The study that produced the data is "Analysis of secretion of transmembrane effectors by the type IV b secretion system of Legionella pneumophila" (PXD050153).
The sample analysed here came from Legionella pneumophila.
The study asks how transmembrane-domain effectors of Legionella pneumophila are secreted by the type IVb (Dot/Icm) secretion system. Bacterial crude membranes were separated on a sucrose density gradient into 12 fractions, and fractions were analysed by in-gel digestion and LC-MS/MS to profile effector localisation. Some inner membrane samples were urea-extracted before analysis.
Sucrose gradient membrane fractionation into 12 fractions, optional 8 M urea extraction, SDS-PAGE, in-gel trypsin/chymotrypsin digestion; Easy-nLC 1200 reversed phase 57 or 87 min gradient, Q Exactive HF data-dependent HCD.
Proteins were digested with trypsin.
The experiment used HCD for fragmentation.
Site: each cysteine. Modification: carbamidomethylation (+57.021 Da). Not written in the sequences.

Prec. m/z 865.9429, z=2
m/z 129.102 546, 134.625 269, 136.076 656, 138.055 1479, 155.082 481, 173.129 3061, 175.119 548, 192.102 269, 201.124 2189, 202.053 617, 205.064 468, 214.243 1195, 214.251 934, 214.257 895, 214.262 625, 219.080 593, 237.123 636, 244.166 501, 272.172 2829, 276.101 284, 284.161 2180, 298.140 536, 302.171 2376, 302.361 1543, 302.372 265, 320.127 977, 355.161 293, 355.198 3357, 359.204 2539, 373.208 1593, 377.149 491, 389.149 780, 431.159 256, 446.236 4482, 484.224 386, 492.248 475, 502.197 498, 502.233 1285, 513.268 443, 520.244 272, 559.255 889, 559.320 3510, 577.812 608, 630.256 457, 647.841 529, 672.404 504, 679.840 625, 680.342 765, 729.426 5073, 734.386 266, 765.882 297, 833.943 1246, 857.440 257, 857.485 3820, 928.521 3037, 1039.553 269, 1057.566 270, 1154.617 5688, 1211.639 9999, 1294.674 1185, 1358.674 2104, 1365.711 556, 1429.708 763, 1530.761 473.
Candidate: SITAM(ox)GPEAQGLISSPR (confidence 0.99)
Elemental formula: C72H123N21O26S | Mass error: +2.5 ppm | Share of listed intensity explained: 85% | Backbone bonds with an ion: 15 of 16 | Measured neutral mass: 1729.871 Da | Residues whose order the peaks leave open: S1-I2
Peak identities:
155.08  internal GP
173.13  a2
175.12  y1
201.12  b2
205.06  internal M(ox)G
219.08  internal AM(ox)
272.17  y2
276.10  internal AM(ox)G
284.16  b3-H2O
298.14  internal PEA
302.17  b3
320.13  internal TAM(ox)
355.16  internal GPEA
355.20  b4-H2O
359.20  y3
373.21  b4
377.15  internal TAM(ox)G
431.16  internal M(ox)GPE
446.24  y4
492.25  a5
502.23  b5-H2O
513.27  b6-CH4SO
520.24  b5
559.26  b6-H2O
559.32  y5
577.81  y11++
647.84  y13-CH4SO++
672.40  y6
679.84  y13++
680.34  y13++ isotope
729.43  y7
765.88  y15++
833.94  parent-CH4SO++
857.49  y8
928.52  y9
1039.55  y10-H2O
1057.57  y10
1154.62  y11
1211.64  y12
1294.67  y13-CH4SO
1358.67  y13
1365.71  y14-CH4SO
1429.71  y14
1530.76  y15